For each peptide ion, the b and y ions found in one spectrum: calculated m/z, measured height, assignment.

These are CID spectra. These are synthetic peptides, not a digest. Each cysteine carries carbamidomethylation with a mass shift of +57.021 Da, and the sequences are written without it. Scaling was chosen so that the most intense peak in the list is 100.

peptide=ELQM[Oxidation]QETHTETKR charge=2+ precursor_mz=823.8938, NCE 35
303.214 -- 11 <y2>
371.193 -- 6 <b3>
386.209 -- 2 <y6++>
404.262 -- 51 <y3>
501.254 -- 4 <y8++>
507.221 -- 1 <b8++>
518.228 -- 5 <b4>
533.304 -- 36 <y4>
565.283 -- 3 <y9++>
634.352 -- 82 <y5>
638.801 -- 28 <y10++>
646.286 -- 4 <b5>
702.830 -- 32 <y11++>
736.838 -- 1 <b12++>
759.372 -- 39 <y12++>
771.411 -- 57 <y6>
775.329 -- 20 <b6>
872.458 -- 100 <y7>
876.377 -- 6 <b7>
1001.501 -- 38 <y8>
1013.436 -- 17 <b8>
1114.483 -- 12 <b9>
1129.560 -- 50 <y9>
1243.526 -- 28 <b10>
1276.595 -- 15 <y10>
1344.574 -- 8 <b11>
1404.654 -- 3 <y11>
1472.669 -- 36 <b12>

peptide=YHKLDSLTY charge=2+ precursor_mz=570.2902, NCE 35
182.081 -- 9 <y1>
283.129 -- 33 <y2>
301.130 -- 48 <b2>
329.171 -- 1 <b5++>
372.687 -- 1 <b6++>
396.213 -- 1 <y3>
420.229 -- 2 <y7++>
429.224 -- 9 <b3>
429.229 -- 9 <b7++>
479.753 -- 100 <b8++>
483.245 -- 3 <y4>
488.759 -- 35 <y8++>
542.309 -- 7 <b4>
598.272 -- 1 <y5>
657.336 -- 18 <b5>
711.356 -- 4 <y6>
744.367 -- 5 <b6>
839.451 -- 61 <y7>
857.452 -- 44 <b7>
958.499 -- 14 <b8>
976.510 -- 2 <y8>

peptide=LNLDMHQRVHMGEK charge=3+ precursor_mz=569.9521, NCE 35
167.092 -- 1 <y3++>
228.134 -- 11 <b2>
232.612 -- 1 <y4++>
276.155 -- 1 <y2>
301.142 -- 1 <y5++>
333.177 -- 2 <y3>
341.218 -- 3 <b3>
350.676 -- 1 <y6++>
426.705 -- 1 <b7++>
428.727 -- 8 <y7++>
456.245 -- 4 <b4>
464.217 -- 3 <y4>
492.756 -- 9 <y8++>
504.756 -- 2 <b8++>
554.290 -- 3 <b9++>
561.285 -- 21 <y9++>
587.286 -- 1 <b5>
601.276 -- 3 <y5>
622.819 -- 2 <b10++>
626.806 -- 24 <y10++>
684.319 -- 43 <y11++>
688.340 -- 2 <b11++>
700.345 -- 1 <y6>
716.850 -- 2 <b12++>
724.345 -- 4 <b6>
740.861 -- 100 <y12++>
781.372 -- 16 <b13++>
797.883 -- 39 <y13++>
852.403 -- 1 <b7>
856.446 -- 1 <y7>
984.504 -- 1 <y8>
1008.504 -- 1 <b8>
1107.573 -- 1 <b9>
1121.563 -- 1 <y9>
1367.631 -- 1 <y11>

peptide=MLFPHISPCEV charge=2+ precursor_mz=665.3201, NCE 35
245.132 -- 14 <b2>
247.129 -- 4 <y2>
370.202 -- 1 <b6++>
392.200 -- 17 <b3>
407.159 -- 3 <y3>
421.197 -- 1 <y7++>
462.244 -- 2 <b8++>
489.253 -- 1 <b4>
504.212 -- 59 <y4>
542.259 -- 6 <b9++>
543.258 -- 32 <y9++>
591.244 -- 48 <y5>
599.800 -- 13 <y10++>
606.781 -- 100 <b10++>
626.312 -- 7 <b5>
704.328 -- 3 <y6>
739.396 -- 49 <b6>
826.428 -- 55 <b7>
841.387 -- 3 <y7>
923.481 -- 2 <b8>
938.440 -- 37 <y8>
1083.511 -- 20 <b9>
1085.508 -- 38 <y9>
1198.593 -- 4 <y10>
1212.554 -- 4 <b10>

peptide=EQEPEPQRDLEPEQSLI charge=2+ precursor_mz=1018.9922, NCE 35
332.218 -- 1 <y3>
387.151 -- 1 <b3>
460.277 -- 3 <y4>
484.204 -- 1 <b4>
555.247 -- 14 <b9++>
589.319 -- 1 <y5>
600.317 -- 1 <y10++>
611.789 -- 1 <b10++>
613.246 -- 2 <b5>
664.346 -- 1 <y11++>
686.372 -- 81 <y6>
710.299 -- 1 <b6>
712.873 -- 1 <y12++>
724.836 -- 1 <b12++>
777.394 -- 1 <y13++>
789.358 -- 1 <b13++>
815.415 -- 8 <y7>
825.920 -- 9 <y14++>
838.358 -- 2 <b7>
890.442 -- 2 <y15++>
928.499 -- 2 <y8>
954.471 -- 16 <y16++>
994.459 -- 2 <b8>
1043.526 -- 1 <y9>
1109.486 -- 3 <b9>
1199.627 -- 2 <y10>
1222.570 -- 12 <b10>
1327.685 -- 1 <y11>
1351.612 -- 100 <b11>
1424.738 -- 9 <y12>
1448.665 -- 1 <b12>
1553.781 -- 1 <y13>
1577.708 -- 4 <b13>
1650.833 -- 2 <y14>
1705.766 -- 1 <b14>
1779.876 -- 1 <y15>
1792.798 -- 1 <b15>

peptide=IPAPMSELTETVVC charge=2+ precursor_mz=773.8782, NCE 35
278.117 -- 42 <y2>
377.185 -- 3 <y3>
478.233 -- 8 <y4>
510.274 -- 1 <b5>
597.307 -- 3 <b6>
607.276 -- 3 <y5>
708.323 -- 11 <y6>
726.349 -- 7 <b7>
821.407 -- 2 <y7>
839.433 -- 6 <b8>
940.481 -- 2 <b9>
950.450 -- 4 <y8>
1037.482 -- 3 <y9>
1069.523 -- 14 <b10>
1168.522 -- 1 <y10>
1170.571 -- 8 <b11>
1269.640 -- 100 <b12>
1368.708 -- 51 <b13>

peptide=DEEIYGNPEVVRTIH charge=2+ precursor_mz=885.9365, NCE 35
269.161 -- 1 <y2>
370.208 -- 2 <y3>
374.119 -- 23 <b3>
427.248 -- 1 <y7++>
487.203 -- 14 <b4>
526.310 -- 20 <y4>
561.307 -- 3 <y10++>
625.378 -- 30 <y5>
642.838 -- 24 <y11++>
650.267 -- 9 <b5>
699.380 -- 19 <y12++>
701.336 -- 3 <b12++>
707.288 -- 7 <b6>
724.446 -- 16 <y6>
751.860 -- 5 <b13++>
763.902 -- 16 <y13++>
808.402 -- 12 <b14++>
821.331 -- 35 <b7>
828.423 -- 42 <y14++>
853.489 -- 32 <y7>
918.384 -- 3 <b8>
950.542 -- 100 <y8>
1047.427 -- 9 <b9>
1064.585 -- 17 <y9>
1121.606 -- 56 <y10>
1146.495 -- 7 <b10>
1245.563 -- 5 <b11>
1284.670 -- 33 <y11>
1397.754 -- 3 <y12>
1401.664 -- 4 <b12>
1502.712 -- 4 <b13>
1526.796 -- 1 <y13>
1615.796 -- 46 <b14>

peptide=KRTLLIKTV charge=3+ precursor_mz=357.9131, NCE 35
118.086 -- 15 <y1>
143.105 -- 3 <b2++>
174.118 -- 1 <y3++>
193.629 -- 2 <b3++>
219.134 -- 25 <y2>
230.660 -- 16 <y4++>
250.171 -- 7 <b4++>
285.203 -- 9 <b2>
287.202 -- 25 <y5++>
306.713 -- 22 <b5++>
363.255 -- 2 <b6++>
386.251 -- 1 <b3>
427.303 -- 78 <b7++>
460.313 -- 100 <y4>
472.319 -- 14 <y8++>
477.827 -- 78 <b8++>
499.335 -- 5 <b4>
573.397 -- 26 <y5>
612.419 -- 4 <b5>
686.481 -- 1 <y6>
725.503 -- 8 <b6>

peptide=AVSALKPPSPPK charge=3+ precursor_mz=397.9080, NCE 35
147.113 -- 1 <y1>
171.113 -- 17 <b2>
214.629 -- 1 <y4++>
244.166 -- 1 <y2>
258.145 -- 2 <b3>
263.155 -- 1 <y5++>
285.684 -- 1 <b6++>
311.682 -- 5 <y6++>
329.182 -- 3 <b4>
334.211 -- 1 <b7++>
341.218 -- 3 <y3>
375.729 -- 3 <y7++>
382.737 -- 1 <b8++>
426.253 -- 1 <b9++>
428.250 -- 1 <y4>
432.271 -- 6 <y8++>
442.266 -- 1 <b5>
467.790 -- 6 <y9++>
511.306 -- 100 <y10++>
523.306 -- 1 <b11++>
525.303 -- 1 <y5>
560.840 -- 1 <y11++>
570.361 -- 1 <b6>
622.356 -- 1 <y6>
667.414 -- 1 <b7>
750.451 -- 1 <y7>
764.466 -- 1 <b8>
863.535 -- 1 <y8>